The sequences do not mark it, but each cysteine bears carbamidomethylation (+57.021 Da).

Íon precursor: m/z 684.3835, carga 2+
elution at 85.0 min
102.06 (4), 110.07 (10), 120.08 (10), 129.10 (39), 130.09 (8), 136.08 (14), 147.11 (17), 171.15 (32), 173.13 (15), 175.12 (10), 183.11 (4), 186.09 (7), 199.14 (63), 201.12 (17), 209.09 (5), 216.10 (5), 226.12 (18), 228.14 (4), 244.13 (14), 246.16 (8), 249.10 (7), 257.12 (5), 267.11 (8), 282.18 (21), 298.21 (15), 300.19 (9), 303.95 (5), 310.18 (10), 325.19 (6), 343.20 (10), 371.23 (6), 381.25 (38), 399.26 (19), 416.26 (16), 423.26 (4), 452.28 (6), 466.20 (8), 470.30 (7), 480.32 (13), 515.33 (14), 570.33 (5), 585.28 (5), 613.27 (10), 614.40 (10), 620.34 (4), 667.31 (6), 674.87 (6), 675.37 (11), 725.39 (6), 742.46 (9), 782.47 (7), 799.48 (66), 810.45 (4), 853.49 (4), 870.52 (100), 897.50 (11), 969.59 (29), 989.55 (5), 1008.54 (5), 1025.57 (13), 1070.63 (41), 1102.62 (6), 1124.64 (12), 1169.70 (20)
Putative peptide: DKVQDVLFLYK
Reliability: 99%
Elemental formula: C65H102N14O18
Error: +2.0 ppm
Share of listed intensity explained: 21%
Cleavages seen: 7 of 10
Peaks accounted for: 120.08 [imm(F)] | 129.10 [y(1)-H2O] | 130.09 [y(1)-NH3] | 136.08 [imm(Y)] | 147.11 [y(1)] | 226.12 [b(2)-H2O] | 244.13 [b(2)] | 310.18 [y(2)] | 325.19 [b(3)-H2O] | 343.20 [b(3)] | 423.26 [y(3)] | 570.33 [y(4)] | 897.50 [y(7)] | 1008.54 [y(8)-NH3] | 1025.57 [y(8)] | 1124.64 [y(9)]
Probable co-eluting peptide: VVVTVAGQVVGLAR (2+), giving 175.12 [y(1)] | 199.14 [b(2)] | 246.16 [y(2)] | 298.21 [b(3)] | 399.26 [b(4)] | 416.26 [y(4)] | 515.33 [y(5)] | 614.40 [y(6)] | 742.46 [y(7)] | 799.48 [y(8)] | 870.52 [y(9)] | 969.59 [y(10)] | 1070.63 [y(11)] | 1169.70 [y(12)]

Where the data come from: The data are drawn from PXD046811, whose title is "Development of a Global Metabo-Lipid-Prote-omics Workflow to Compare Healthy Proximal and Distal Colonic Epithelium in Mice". Species: Mus musculus. Conditions of this sample: genotype: wild type; health: healthy. Proteins were digested with trypsin. The measurements used Q Exactive HF-X as the mass spectrometer and HCD for fragmentation.